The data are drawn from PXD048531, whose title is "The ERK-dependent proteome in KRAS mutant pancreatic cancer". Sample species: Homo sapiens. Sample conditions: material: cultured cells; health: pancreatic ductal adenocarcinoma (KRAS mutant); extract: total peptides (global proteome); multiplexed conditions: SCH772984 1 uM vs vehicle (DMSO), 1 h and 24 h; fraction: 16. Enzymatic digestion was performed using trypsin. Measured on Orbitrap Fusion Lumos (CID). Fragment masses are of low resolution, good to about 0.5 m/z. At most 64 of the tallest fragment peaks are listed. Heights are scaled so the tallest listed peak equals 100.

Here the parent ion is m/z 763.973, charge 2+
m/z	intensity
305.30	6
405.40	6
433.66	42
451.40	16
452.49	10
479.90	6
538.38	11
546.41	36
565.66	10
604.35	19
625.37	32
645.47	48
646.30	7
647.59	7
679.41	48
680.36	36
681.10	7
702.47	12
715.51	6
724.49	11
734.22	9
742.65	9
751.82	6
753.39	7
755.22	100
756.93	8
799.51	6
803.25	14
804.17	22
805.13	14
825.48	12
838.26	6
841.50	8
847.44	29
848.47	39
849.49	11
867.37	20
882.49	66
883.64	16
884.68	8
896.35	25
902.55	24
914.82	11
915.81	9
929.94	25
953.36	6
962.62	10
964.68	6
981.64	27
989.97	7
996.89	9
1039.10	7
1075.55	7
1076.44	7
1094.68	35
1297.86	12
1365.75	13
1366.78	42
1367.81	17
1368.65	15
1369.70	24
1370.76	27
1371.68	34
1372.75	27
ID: [+304.2071]-QLVGTVSSK[+304.2071]
How sure: 99%
Molecular formula: C55[13C]14H121N13[15N]4O20
Explained intensity: 38%
Backbone bonds with an ion: 8 of 8
Residues whose order the peaks leave open: none
Identified fragments:
- y1, 451.40
- y2, 538.38
- y3, 625.37
- y4, 724.49
- y5, 825.48
- y6, 882.49
- y7, 981.64
- y8, 1094.68
- b2, 546.41
- b3, 645.47
- b4, 702.47
- b6, 902.55
- y7-NH3, 964.68
- a1, 405.40
- precursor-H2O^2, 755.22
- b3 isotope, 646.30
- y6 isotope, 883.64